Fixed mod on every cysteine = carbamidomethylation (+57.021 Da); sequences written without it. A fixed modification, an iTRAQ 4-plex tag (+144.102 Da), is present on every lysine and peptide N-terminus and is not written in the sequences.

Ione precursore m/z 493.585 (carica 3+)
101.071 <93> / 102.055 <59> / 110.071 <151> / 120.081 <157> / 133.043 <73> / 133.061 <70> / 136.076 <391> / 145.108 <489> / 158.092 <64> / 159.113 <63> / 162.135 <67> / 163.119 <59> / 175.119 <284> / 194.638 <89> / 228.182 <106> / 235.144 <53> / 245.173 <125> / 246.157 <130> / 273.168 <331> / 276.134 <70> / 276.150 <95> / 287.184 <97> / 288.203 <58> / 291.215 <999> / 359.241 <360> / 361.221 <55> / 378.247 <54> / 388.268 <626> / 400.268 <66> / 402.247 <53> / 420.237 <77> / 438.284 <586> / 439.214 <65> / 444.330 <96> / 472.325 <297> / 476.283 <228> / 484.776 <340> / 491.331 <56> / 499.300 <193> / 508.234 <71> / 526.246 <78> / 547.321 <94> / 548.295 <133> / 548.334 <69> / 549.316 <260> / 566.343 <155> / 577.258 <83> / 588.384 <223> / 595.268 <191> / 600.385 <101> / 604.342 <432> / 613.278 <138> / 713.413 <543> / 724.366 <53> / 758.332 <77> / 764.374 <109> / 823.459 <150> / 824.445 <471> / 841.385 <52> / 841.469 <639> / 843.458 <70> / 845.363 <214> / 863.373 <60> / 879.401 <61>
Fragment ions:
- 102.055: immonium E
- 136.076: immonium Y
- 145.108: intact tag
- 194.638: y2++
- 276.150: b1+
- 291.215: y1+
- 388.268: y2+
- 439.214: b2+
- 499.300: y3-H2O+
- 508.234: b3-H2O+
- 526.246: b3+
- 595.268: b4-H2O+
- 613.278: b4+
- 758.332: b5-H2O+
- 845.363: b6-H2O+
- 863.373: b6+
Proposed peptides:
1. MYSSYSVEPK | confident
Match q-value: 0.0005; Protein match: Nucleoporin NDC1 (Ndc1, Q8VCB1); Protein positions: 394-403; Species: Mus musculus; Neutral mass: 1477.733 Da

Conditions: Species: Mus musculus. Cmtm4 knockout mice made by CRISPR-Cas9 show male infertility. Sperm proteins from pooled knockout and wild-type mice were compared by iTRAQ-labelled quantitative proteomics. Sample details: material: sperm; itraq mix: Cmtm4 knockout and wild type. Digestion of the proteins employed trypsin. Tandem mass spectra were obtained on Q Exactive.